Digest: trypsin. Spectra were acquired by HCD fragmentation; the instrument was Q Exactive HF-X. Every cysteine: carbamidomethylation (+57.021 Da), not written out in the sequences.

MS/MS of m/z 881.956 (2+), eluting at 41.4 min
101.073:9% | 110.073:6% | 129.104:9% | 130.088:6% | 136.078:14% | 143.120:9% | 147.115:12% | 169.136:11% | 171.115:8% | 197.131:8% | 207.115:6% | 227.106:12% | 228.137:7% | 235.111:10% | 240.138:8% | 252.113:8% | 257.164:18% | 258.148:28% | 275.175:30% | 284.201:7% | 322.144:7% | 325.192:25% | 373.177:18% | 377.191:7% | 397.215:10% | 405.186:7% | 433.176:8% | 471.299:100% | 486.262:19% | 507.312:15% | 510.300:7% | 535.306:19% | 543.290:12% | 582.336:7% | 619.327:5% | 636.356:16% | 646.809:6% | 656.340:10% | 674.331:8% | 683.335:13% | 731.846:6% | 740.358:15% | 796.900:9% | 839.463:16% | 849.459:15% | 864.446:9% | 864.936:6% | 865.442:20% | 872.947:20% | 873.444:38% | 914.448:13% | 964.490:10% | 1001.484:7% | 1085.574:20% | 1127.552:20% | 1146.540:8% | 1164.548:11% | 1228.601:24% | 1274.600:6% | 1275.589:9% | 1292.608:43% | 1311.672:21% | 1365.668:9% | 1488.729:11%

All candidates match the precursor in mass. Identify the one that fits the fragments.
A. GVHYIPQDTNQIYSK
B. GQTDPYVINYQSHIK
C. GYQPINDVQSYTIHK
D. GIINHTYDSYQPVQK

Candidate D, GIINHTYDSYQPVQK. Matched b and y ions: 3 for A, 1 for B, 1 for C and 21 for D.

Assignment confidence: almost certain, 99%
Peaks accounted for: 101.073: imm. Q, 110.073: imm. H, 129.104: y1-H2O, 130.088: y1-NH3, 136.078: imm. Y, 143.120: a2, 147.115: y1, 169.136: internal PV-CO, 171.115: b2, 197.131: internal PV, 228.137: internal IN, 252.113: internal NH, 257.164: y2-H2O, 258.148: y2-NH3, 275.175: y2, 284.201: b3, 325.192: internal QPV, 471.299: y4, 507.312: a5, 535.306: b5, 582.336: y5-NH3, 619.327: b6-NH3, 636.356: b6, 646.809: b11++, 674.331: y11-H2O++, 683.335: y11++, 731.846: y12-NH3++, 740.358: y12++, 796.900: y13++, 849.459: y7, 872.947: precursor-H2O++, 873.444: precursor-NH3++, 914.448: b8, 964.490: y8, 1001.484: b9, 1127.552: y9, 1146.540: b10-H2O, 1164.548: b10, 1228.601: y10, 1274.600: b11-H2O, 1275.589: b11-NH3, 1292.608: b11, 1365.668: y11, 1488.729: b13